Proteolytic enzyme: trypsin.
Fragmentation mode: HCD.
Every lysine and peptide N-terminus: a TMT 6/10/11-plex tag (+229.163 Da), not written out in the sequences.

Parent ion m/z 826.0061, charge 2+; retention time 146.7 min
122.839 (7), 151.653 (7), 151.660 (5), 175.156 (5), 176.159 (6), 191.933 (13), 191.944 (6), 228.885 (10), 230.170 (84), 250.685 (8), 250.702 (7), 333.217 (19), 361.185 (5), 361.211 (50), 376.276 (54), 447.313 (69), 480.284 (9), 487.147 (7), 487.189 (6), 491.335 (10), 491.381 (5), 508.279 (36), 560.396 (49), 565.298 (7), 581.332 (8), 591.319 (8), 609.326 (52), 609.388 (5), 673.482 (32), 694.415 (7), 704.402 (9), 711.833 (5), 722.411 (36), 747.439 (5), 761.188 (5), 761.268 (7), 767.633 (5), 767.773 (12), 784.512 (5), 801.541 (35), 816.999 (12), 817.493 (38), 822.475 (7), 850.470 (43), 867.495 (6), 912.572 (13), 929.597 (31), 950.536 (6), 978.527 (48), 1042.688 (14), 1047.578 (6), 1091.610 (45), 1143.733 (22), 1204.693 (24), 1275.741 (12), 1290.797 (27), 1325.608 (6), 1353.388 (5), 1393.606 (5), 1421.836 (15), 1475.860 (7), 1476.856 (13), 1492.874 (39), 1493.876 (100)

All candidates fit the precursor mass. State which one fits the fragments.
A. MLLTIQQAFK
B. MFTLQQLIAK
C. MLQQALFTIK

(B)
Matched b and y ions per candidate: 4 for A, 18 for B and 4 for C.

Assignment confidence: secure
Interpreted peaks:
mz,ion
230.170,whole tag
447.313,y2
376.276,y1
609.326,b3
361.211,b1
560.396,y3
978.527,b6
1091.610,b7
850.470,b5
817.493,precursor-NH3^2+
508.279,b2
722.411,b4
801.541,y5
673.482,y4
929.597,y6
1290.797,y9
1204.693,b8
1143.733,y8
333.217,a1
1042.688,y7
912.572,y6-NH3
1275.741,b9
816.999,precursor-H2O^2+
480.284,a2
704.402,b4-H2O
591.319,b3-H2O
581.332,a3
694.415,a4
822.475,a5
950.536,a6
784.512,y5-NH3